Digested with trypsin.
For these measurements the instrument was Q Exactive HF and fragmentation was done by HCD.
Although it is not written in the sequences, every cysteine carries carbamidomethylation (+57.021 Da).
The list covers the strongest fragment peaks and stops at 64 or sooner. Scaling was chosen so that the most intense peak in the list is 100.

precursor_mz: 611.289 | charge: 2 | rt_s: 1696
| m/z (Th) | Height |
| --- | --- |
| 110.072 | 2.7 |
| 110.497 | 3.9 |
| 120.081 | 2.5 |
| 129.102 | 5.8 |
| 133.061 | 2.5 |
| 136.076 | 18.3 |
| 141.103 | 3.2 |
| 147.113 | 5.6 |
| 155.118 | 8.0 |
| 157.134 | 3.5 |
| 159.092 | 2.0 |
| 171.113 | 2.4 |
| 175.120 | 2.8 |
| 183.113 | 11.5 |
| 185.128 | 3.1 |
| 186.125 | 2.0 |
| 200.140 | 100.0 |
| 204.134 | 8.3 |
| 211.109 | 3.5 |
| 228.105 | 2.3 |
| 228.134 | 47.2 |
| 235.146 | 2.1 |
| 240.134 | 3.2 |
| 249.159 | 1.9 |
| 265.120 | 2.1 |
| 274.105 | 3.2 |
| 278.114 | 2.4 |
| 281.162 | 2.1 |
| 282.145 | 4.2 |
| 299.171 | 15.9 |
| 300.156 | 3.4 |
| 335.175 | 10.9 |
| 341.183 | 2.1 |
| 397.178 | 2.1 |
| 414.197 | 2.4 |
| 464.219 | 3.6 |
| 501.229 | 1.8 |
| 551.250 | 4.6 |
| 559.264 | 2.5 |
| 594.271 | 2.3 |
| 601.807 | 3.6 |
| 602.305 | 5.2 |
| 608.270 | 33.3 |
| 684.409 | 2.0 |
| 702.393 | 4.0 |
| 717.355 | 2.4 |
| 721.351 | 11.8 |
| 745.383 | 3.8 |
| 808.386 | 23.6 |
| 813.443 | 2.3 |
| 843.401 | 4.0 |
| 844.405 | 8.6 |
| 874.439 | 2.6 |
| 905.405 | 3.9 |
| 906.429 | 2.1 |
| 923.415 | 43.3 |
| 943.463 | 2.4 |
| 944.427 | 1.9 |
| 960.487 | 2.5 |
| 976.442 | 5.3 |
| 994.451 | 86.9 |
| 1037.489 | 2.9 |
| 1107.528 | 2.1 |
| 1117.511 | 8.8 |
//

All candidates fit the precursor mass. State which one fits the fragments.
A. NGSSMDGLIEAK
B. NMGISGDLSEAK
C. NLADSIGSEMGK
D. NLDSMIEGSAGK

C
b and y ion matches: 2 for A, 2 for B, 15 for C and 5 for D.

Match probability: 90%
Assigned peaks: 147.113: y1 +K; 204.134: y2 +G; 335.175: y3 +M; 464.219: y4 +E; 551.250: y5 +S; 608.270: y6 +G; 721.351: y7 +I; 808.386: y8 +S; 923.415: y9 +D; 994.451: y10 +A; 1107.528: y11 +L; 228.134: b2 +NL; 299.171: b3 +A; 414.197: b4 +D; 501.229: b5 +S; 129.102: y1-H2O; 186.125: y2-H2O; 905.405: y9-H2O; 976.442: y10-H2O; 211.109: b2-NH3; 281.162: b3-H2O; 282.145: b3-NH3; 200.140: a2; 157.134: int(LA-CO); 171.113: int(IG); 185.128: int(LA); 274.105: int(ADS); 300.156: int(LAD)